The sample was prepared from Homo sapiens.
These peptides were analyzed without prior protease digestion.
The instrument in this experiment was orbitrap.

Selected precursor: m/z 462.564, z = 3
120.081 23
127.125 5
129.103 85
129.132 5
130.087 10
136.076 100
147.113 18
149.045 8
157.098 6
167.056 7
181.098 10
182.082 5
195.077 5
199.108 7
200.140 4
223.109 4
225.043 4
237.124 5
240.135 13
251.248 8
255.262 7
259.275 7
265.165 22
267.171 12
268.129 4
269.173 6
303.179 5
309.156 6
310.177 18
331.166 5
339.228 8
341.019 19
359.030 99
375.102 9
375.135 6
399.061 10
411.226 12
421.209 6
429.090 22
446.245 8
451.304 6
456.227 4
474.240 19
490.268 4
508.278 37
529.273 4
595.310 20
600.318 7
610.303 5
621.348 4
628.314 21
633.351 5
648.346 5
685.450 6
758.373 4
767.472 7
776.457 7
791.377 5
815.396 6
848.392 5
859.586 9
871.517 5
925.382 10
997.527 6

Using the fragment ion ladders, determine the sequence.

With m/z 462.564 and charge 3+, the precursor has a neutral mass of 1384.670 Da.

The y series is read from the C-terminus and starts from water plus a proton (19.018):
y1 147.113: +128.095 = K
y2 310.177: +163.064 = Y
y3 411.226: +101.049 = T
y4 508.278: +97.052 = P
y5 595.310: +87.032 = S
y6 758.373: +163.063 = Y
y7 815.396: +57.023 = G
Remainder from the last y ion to MH+: 570.28 = residues left unassigned

We read the b series from the N-terminus, starting from a proton (1.007):
b 474.240: +473.233 = residues left unassigned
b 628.314: +154.074 = a gap consistent with G + P
b 791.377: +163.063 = Y

Across the two ladders, b 474.240 to the complement of y 815.396: 97.05 = P

Partial sequence: [473.233 Da]PGYSPTYK.

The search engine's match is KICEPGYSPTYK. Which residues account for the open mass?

473.233 Da is KICE, whose residues add up to 473.231.
Total: 1384.670 Da calculated, 1384.670 Da from the precursor.

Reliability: 99%
Assigned peaks: 147.113 is y1, 310.177 is y2, 411.226 is y3, 508.278 is y4, 595.310 is y5, 758.373 is y6, 815.396 is y7, 474.240 is b4, 628.314 is b6, 791.377 is b7, 129.103 is y1-H2O, 130.087 is y1-NH3, 490.268 is y4-H2O, 456.227 is b4-H2O, 610.303 is b6-H2O, 446.245 is a4, 600.318 is a6, 136.076 is imm. Y